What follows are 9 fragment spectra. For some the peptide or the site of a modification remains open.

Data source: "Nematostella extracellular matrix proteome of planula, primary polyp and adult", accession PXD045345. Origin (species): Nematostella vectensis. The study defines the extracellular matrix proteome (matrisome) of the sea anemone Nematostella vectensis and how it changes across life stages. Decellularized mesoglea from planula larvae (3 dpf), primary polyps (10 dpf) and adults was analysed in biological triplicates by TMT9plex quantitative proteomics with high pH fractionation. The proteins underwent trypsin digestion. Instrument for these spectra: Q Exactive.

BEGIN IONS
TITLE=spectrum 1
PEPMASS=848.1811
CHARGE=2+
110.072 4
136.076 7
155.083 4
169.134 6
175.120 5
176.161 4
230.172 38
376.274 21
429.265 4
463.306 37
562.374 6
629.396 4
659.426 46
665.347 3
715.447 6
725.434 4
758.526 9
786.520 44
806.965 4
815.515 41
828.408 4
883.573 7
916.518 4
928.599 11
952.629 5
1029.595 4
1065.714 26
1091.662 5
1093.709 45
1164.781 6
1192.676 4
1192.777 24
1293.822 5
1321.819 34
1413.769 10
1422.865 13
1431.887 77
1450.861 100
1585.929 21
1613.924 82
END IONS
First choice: unidentified

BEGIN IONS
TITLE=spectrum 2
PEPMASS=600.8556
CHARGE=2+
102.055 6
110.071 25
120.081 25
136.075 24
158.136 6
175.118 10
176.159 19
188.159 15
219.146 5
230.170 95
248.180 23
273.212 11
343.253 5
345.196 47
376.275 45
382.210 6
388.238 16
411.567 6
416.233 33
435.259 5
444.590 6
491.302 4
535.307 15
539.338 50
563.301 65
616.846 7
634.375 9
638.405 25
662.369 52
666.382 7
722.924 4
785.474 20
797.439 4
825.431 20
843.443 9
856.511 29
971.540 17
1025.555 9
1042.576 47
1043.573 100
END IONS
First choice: no confident match

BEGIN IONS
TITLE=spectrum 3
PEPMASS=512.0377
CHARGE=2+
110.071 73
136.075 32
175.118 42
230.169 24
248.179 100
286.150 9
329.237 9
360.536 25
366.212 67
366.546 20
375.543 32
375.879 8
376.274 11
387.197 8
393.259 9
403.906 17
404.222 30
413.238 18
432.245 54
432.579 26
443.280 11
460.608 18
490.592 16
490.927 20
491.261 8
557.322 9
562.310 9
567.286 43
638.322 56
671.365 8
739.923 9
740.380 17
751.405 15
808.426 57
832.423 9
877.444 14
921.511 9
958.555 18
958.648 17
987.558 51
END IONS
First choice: unassigned

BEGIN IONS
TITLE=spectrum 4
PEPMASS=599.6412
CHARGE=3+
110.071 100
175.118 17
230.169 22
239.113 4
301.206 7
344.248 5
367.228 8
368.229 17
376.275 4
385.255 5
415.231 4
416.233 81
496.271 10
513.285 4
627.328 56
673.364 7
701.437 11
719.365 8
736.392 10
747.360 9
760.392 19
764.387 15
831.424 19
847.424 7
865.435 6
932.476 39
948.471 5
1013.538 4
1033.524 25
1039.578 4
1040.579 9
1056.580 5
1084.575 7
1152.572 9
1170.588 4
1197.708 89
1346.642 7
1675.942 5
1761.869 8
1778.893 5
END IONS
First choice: (tmt)-ADPNHTTASNSSPLR
Match confidence: very high
Fragment ions: y1 175.118; y3 385.255; y6 673.364; y7 760.392; y8 831.424; y9 932.476; y10 1033.524; y11 1170.588; b1 301.206; b2 416.233; b3 513.285; b4 627.328; b5 764.387; b6 865.435; y3-NH3 368.229; y11-H2O 1152.572; b5-NH3 747.360; b6-H2O 847.424; b7-H2O 948.471; a5 736.392; internal-HT 239.113; imm(H) 110.071; whole tag 230.169

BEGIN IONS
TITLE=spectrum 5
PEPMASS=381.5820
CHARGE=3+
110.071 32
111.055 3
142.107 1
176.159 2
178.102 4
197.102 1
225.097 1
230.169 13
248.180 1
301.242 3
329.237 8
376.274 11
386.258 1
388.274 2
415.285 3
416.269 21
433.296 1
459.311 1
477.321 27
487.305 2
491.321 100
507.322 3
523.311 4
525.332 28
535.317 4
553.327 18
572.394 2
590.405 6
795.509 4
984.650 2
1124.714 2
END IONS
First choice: none found

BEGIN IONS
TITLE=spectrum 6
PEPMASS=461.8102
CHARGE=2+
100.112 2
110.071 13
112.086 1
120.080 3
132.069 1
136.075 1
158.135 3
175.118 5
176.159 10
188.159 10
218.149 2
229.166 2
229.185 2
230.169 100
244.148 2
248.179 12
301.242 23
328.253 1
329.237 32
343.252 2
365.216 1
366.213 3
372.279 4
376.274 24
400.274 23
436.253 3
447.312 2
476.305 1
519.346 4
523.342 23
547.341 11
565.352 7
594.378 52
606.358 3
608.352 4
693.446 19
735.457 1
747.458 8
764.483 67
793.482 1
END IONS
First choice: unknown

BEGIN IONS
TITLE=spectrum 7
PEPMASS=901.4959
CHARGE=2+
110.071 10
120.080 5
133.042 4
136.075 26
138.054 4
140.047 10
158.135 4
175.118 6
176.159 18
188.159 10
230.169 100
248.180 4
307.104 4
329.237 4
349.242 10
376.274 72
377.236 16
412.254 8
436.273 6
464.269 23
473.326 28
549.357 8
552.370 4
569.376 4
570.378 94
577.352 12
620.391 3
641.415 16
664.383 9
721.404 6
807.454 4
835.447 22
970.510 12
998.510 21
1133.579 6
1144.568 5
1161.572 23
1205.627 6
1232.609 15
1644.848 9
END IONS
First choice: (tmt)-FSLSGNYYAPPK(tmt)
Match confidence: very high
Fragment ions: y1 376.274; y2 473.326; y3 570.378; y4 641.415; b1 377.236; b2 464.269; b3 577.352; b4 664.383; b5 721.404; b6 835.447; b7 998.510; b8 1161.572; b9 1232.609; y3-H2O 552.370; a1 349.242; a2 436.273; a3 549.357; a6 807.454; a7 970.510; a8 1133.579; imm(F) 120.080; imm(Y) 136.075; whole tag 230.169

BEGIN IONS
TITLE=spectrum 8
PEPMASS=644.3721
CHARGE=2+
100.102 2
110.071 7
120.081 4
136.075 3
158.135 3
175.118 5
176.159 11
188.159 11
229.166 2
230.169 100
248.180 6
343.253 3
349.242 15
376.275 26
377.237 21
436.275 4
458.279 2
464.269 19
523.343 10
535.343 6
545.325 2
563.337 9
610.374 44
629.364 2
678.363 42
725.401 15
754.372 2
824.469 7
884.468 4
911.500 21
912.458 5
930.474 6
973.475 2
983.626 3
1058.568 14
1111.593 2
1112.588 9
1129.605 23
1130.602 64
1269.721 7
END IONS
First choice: (tmt)-FSVDSFK(tmt)
Match confidence: high
Fragment ions: y1 376.275; y2 523.343; y3 610.374; y4 725.401; y5 824.469; y6 911.500; b1 377.237; b2 464.269; b3 563.337; b4 678.363; b6 912.458; b3-H2O 545.325; a1 349.242; a2 436.275; a3 535.343; a6 884.468; imm(F) 120.081; whole tag 230.169

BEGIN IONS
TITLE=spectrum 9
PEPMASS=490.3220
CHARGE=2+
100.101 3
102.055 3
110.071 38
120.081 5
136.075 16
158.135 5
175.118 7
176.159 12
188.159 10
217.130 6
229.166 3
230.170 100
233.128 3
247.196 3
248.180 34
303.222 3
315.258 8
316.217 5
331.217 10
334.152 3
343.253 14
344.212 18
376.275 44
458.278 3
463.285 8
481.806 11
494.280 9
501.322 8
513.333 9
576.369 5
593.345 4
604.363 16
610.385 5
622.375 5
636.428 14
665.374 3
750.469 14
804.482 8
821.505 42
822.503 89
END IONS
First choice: no reliable match